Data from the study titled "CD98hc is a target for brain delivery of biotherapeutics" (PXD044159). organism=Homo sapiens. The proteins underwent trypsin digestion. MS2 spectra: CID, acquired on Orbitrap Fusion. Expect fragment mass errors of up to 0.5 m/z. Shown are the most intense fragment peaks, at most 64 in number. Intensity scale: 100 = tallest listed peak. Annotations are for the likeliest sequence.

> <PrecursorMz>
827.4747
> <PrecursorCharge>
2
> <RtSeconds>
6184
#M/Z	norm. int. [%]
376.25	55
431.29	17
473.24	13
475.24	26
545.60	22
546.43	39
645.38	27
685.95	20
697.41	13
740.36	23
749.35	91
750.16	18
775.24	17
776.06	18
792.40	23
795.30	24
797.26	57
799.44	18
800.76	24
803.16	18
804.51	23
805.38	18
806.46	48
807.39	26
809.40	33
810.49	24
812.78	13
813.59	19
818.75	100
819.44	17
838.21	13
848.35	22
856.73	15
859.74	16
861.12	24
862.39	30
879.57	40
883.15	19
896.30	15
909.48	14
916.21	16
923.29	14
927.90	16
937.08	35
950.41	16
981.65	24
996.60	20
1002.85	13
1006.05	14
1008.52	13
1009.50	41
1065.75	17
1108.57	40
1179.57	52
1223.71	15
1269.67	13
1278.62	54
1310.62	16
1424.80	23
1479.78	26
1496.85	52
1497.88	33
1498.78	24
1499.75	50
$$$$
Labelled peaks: y1 376.25, y2 475.24, y3 546.43, y4 645.38, y5 792.40, y7 1065.75, y9 1223.71, y10 1310.62, b2 431.29, b5 749.35, b6 862.39, b7 1009.50, b8 1108.57, b9 1179.57, b10 1278.62, precursor-18(2+) 818.75, b5 iso1 750.16
Best hit: [TMT6plex]-NSGTC[Carbamidomethyl]LFVAVK[TMT6plex]
Conf.: 0.99
Modified residues: a TMT 6/10/11-plex tag on the N-terminus, carbamidomethylation on C5 and a TMT 6/10/11-plex tag on K11
Molecular formula: C68[13C]8H126N16[15N]2O20S
Theoretical neutral mass: 1652.9326 Da
Precursor mass error: +1.4 ppm
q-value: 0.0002
Protein: Serine/threonine-protein kinase MRCK beta (CDC42BPB, Q9Y5S2)
Species: Homo sapiens